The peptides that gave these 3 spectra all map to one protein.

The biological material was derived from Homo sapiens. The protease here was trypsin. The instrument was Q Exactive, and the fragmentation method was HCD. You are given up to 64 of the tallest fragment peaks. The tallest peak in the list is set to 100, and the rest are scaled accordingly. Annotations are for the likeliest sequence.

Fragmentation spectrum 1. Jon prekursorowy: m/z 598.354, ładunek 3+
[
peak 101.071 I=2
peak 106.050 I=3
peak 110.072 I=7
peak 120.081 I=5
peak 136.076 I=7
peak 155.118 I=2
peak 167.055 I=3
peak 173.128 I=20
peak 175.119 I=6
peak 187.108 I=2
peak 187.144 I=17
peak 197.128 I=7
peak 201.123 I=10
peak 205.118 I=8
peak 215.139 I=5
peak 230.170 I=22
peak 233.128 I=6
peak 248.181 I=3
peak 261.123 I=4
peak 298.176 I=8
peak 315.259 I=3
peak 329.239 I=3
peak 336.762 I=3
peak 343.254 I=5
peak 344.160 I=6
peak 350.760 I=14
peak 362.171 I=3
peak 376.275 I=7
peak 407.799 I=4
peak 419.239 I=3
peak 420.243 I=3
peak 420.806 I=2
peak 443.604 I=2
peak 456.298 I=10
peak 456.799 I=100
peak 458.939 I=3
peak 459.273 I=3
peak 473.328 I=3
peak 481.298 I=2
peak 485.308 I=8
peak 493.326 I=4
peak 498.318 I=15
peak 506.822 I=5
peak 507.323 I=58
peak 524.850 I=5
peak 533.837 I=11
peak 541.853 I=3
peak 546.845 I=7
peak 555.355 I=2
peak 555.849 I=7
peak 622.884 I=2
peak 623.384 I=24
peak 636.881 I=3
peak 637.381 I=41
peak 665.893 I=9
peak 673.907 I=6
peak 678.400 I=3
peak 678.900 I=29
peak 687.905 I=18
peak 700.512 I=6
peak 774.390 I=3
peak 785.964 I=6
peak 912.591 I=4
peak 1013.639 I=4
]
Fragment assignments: 106.050 -> y1; 136.076 -> immonium Y; 173.128 -> TV-CO internal; 187.108 -> y2-H2O; 187.144 -> TI-CO internal; 197.128 -> TI-H2O internal; 201.123 -> TV internal; 205.118 -> y2; 215.139 -> TI internal; 230.170 -> whole tag; 233.128 -> PY-CO internal; 261.123 -> PY internal; 315.259 -> a1; 343.254 -> b1; 344.160 -> TPY-H2O internal; 350.760 -> b2^2+; 362.171 -> TPY internal; 456.799 -> b4^2+; 498.318 -> b5-H2O^2+; 507.323 -> b5^2+; 546.845 -> b6-H2O^2+; 555.849 -> b6^2+; 637.381 -> b7^2+; 678.900 -> b8-H2O^2+; 687.905 -> b8^2+; 700.512 -> b2; 785.964 -> b10-H2O^2+; 912.591 -> b4; 1013.639 -> b5
ID: (tmt)-LK(tmt)PDTPYTITVS, firm, 99%

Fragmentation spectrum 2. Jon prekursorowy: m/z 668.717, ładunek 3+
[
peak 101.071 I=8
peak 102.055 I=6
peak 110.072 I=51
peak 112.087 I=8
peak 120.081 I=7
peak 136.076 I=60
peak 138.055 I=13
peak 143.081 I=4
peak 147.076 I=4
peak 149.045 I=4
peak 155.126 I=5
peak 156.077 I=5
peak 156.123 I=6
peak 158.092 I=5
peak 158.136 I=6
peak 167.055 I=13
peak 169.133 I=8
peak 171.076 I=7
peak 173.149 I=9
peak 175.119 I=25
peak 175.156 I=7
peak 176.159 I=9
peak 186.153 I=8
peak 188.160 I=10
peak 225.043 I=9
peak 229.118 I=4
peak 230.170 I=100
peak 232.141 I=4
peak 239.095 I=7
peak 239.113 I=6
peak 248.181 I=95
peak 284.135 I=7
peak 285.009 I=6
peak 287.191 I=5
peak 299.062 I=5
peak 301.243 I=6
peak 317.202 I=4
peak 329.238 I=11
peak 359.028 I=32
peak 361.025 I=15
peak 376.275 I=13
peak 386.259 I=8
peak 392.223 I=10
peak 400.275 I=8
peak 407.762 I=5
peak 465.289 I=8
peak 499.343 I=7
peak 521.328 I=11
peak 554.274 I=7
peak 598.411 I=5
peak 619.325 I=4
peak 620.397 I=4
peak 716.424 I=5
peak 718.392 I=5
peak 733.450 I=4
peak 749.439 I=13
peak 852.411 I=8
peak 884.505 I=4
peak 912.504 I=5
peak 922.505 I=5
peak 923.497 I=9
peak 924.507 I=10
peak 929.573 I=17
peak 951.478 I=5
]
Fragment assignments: 102.055 -> immonium E; 112.087 -> immonium R-NH3; 136.076 -> immonium Y; 158.092 -> y1-NH3; 175.119 -> y1; 230.170 -> whole tag; 407.762 -> y6-H2O^2+; 465.289 -> y7^2+; 521.328 -> b2; 620.397 -> b3; 716.424 -> y5-NH3; 733.450 -> y5; 749.439 -> b4; 884.505 -> a5; 912.504 -> b5; 929.573 -> y7
ID: YK(tmt)VEYYPVSGGK(tmt)R, firm, 99%

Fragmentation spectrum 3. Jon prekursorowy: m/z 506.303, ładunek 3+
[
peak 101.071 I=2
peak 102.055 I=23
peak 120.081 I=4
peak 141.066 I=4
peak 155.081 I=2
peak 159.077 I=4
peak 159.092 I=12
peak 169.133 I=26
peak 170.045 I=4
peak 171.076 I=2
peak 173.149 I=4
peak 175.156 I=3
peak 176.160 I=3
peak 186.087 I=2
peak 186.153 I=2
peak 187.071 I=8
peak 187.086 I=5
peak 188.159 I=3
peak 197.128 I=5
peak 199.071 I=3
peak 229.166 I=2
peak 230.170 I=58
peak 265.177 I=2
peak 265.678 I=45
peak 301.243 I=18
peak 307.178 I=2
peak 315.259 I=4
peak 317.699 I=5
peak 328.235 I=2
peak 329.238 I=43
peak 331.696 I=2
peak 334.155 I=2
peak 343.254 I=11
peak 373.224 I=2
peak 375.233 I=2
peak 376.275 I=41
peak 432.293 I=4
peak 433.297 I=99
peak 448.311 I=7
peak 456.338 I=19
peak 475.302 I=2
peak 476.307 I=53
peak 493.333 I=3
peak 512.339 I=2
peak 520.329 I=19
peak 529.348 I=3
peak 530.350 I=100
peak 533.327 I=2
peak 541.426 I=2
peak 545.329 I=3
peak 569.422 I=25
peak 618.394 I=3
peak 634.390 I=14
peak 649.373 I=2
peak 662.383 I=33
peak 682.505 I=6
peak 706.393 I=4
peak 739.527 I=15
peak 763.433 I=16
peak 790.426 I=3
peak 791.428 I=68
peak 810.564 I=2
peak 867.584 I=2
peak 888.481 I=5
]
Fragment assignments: 102.055 -> immonium E; 120.081 -> immonium F; 155.081 -> PG internal; 159.092 -> immonium W; 169.133 -> PV-CO internal; 197.128 -> PV internal; 230.170 -> whole tag; 265.678 -> y3^2+; 301.243 -> a1; 329.238 -> b1; 334.155 -> FW internal; 376.275 -> y1; 433.297 -> y2; 448.311 -> a2; 476.307 -> b2; 512.339 -> y3-H2O; 530.350 -> y3; 634.390 -> a3; 662.383 -> b3; 763.433 -> a4; 791.428 -> b4; 888.481 -> b5
ID: (tmt)-VFWEPVPGK(tmt), firm, 99%

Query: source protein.
Collagen alpha-1(XII) chain (COL12A1, Q99715).